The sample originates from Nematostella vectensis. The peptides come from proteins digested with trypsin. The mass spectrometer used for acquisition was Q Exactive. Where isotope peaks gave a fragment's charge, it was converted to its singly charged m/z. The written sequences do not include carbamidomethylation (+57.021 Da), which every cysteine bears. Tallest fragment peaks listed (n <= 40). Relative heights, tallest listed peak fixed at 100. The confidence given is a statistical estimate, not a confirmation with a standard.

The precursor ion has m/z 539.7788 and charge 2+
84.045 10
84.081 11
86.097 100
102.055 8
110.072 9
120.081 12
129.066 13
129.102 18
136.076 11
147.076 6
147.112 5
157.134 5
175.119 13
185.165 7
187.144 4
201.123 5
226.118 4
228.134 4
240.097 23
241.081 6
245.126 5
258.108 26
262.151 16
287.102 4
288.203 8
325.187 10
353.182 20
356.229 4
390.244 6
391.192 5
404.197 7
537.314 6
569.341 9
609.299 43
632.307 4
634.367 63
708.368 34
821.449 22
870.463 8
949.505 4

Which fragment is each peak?
175.12  y1 +R
262.15  y2 +S
391.19  y3 +E
609.30  y5 +AF
708.37  y6 +V
821.45  y7 +I
949.51  y8 +Q
258.11  b2 +EQ
245.13  y2-NH3
240.10  b2-H2O
241.08  b2-NH3
353.18  b3-H2O
102.06  a1
84.05  immonium E-H2O
86.10  immonium L/I
120.08  immonium F

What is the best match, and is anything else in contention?
EQIVAFESR (confidence 0.99)

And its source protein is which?
Steroid 21-hydroxylase (NEMVEDRAFT_v1g164939, A7S0I4), residues 125 to 133.

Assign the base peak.
m/z 86.097: immonium L/I, the immonium ion of leucine or isoleucine.

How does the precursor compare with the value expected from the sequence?
Expected m/z 539.7800; deviation -2.2 ppm.

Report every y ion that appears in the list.
y1, y2, y3, y5, y6, y7 and y8.